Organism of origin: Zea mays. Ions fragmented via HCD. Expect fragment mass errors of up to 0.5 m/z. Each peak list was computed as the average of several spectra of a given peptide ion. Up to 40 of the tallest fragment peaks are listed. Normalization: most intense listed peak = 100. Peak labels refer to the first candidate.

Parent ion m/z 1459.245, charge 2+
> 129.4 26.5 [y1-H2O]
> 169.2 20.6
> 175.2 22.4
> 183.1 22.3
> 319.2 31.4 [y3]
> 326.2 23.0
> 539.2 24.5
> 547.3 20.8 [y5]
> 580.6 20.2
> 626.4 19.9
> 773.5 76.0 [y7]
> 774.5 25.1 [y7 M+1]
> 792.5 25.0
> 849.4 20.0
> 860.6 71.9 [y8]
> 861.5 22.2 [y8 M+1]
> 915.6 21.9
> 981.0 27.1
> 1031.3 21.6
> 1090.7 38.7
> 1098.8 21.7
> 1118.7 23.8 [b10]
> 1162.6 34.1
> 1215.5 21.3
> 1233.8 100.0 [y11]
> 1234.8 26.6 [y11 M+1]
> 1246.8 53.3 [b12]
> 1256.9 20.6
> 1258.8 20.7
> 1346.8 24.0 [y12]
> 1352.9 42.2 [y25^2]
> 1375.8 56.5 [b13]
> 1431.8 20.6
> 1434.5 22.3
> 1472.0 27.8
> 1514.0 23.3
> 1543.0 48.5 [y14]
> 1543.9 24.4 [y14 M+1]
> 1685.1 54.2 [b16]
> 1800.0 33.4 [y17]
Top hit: NVPDIISEHLGAEPVLPYLSPELDGDK
Assignment confidence: 0.90
Modifications: none | Matched intensity: 59% | Cleavages seen: 10 of 26 | Residues whose order the peaks leave open: N1-V2, P3-L10, G11-A12, P14-V15, P17-L19, P21-E22, L23-D24, G25-K27